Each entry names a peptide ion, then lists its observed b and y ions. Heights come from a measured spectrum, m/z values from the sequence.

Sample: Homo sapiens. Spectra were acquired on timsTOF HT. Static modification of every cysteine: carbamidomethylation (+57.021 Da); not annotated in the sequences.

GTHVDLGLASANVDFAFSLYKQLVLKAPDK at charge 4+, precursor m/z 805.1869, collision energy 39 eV
(296.135,53) b3
(359.193,44) y3
(395.204,51) b4
(430.230,28) y4
(432.732,97) b9^2+
(510.231,80) b5
(558.325,28) y5
(618.323,60) b13^2+
(623.315,28) b6
(651.893,73) y11^2+
(671.409,56) y6
(680.336,100) b7
(749.370,18) b15^2+
(751.951,32) y13^2+
(770.477,36) y7
(793.420,71) b8
(825.485,41) y14^2+
(861.003,21) y15^2+
(864.457,45) b9
(934.538,40) y16^2+
(951.489,31) b10
(992.051,77) y17^2+
(1011.620,91) y9
(1022.527,26) b11
(1041.585,90) y18^2+
(1098.607,31) y19^2+
(1139.715,50) y10
(1177.641,52) y21^2+
(1213.160,34) y22^2+

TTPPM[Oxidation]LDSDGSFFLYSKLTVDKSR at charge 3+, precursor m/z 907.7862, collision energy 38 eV
(390.246,36) y3
(544.244,44) b5
(598.835,76) y10^2+
(604.341,51) y5
(657.328,86) b6
(705.389,72) y6
(802.446,45) y13^2+
(818.473,32) y7
(931.986,68) y16^2+
(946.568,46) y8
(975.502,100) y17^2+
(1033.016,87) y18^2+
(1033.600,35) y9
(1089.557,59) y19^2+
(1163.075,45) y20^2+
(1166.556,68) b21^2+
(1196.663,44) y10
(1211.602,41) y21^2+
(1260.128,47) y22^2+
(1274.120,70) b23^2+

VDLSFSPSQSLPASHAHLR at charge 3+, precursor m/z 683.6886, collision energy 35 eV
(215.103,3) b2
(288.203,4) y2
(317.183,1) y5^2+
(328.187,14) b3
(360.699,1) y6^2+
(396.217,1) y7^2+
(415.219,11) b4
(425.262,11) y3
(444.744,11) y8^2+
(496.299,10) y4
(501.286,2) y9^2+
(544.802,5) y10^2+
(562.287,5) b5
(608.831,9) y11^2+
(633.358,10) y5
(649.319,2) b6
(652.347,7) y12^2+
(700.873,81) y13^2+
(720.390,5) y6
(744.389,59) y14^2+
(746.372,1) b7
(791.427,8) y7
(817.924,32) y15^2+
(833.404,1) b8
(861.440,38) y16^2+
(881.431,1) b17^2+
(888.480,100) y8
(917.982,11) y17^2+
(961.463,1) b9
(975.495,14) y18^2+
(1001.564,13) y9
(1048.495,1) b10
(1088.596,11) y10
(1161.579,1) b11
(1216.655,3) y11
(1303.687,1) y12
(1400.739,3) y13
(1416.701,1) b14
(1487.771,1) y14
(1634.840,1) y15